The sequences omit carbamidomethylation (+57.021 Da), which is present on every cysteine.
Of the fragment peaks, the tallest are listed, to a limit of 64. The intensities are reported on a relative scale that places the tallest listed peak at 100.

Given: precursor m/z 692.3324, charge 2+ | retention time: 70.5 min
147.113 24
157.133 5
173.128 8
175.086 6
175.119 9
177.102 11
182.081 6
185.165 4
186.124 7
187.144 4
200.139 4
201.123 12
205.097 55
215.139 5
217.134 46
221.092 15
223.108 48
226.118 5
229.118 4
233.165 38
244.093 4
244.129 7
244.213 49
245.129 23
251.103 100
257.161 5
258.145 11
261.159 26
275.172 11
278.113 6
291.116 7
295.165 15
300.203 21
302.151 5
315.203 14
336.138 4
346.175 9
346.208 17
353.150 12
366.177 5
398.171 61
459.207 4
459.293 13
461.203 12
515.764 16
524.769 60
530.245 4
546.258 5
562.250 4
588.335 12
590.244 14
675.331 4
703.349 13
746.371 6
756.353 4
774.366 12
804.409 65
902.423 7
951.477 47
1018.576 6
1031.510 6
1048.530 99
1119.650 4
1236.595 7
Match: FGMPFTDELAQK
Conf.: confident, 99%
Other candidates: n/a
Elemental formula: C63H94N14O19S
From protein: Sulfotransferase (EHI_140740, C4M3P6)
Residues: 382-393
Taxon: Entamoeba histolytica
Neutral mass: 1382.650 Da
Order taken from the database: T6-D7
Peak annotations:
* 147.113 = y1
* 275.172 = y2
* 346.208 = y3
* 459.293 = y4
* 588.335 = y5
* 804.409 = y7
* 951.477 = y8
* 1048.530 = y9
* 524.769 = y9(2+)
* 1236.595 = y11
* 205.097 = b2
* 336.138 = b3
* 257.161 = y2-18
* 258.145 = y2-17
* 1031.510 = y9-17
* 515.764 = y9-18(2+)
* 562.250 = b5-18
* 177.102 = a2
* 217.134 = internal PF-28
* 245.129 = internal PF
* 346.175 = internal PFT
* 459.207 = internal TDEL
* 461.203 = internal PFTD
* 590.244 = internal PFTDE

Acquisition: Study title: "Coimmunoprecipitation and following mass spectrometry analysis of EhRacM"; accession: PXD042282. Taxonomy: Entamoeba histolytica HM-1:IMSS. Sample details: strain: HM-1:IMSS; material: trophozoites; genotype: empty vector (pEhEx-HA mock); treatment: DSP crosslinking; medium: BIS medium; extract: anti-HA co-immunoprecipitation eluate. Enzyme: trypsin. Instrument of acquisition: Orbitrap Fusion Lumos.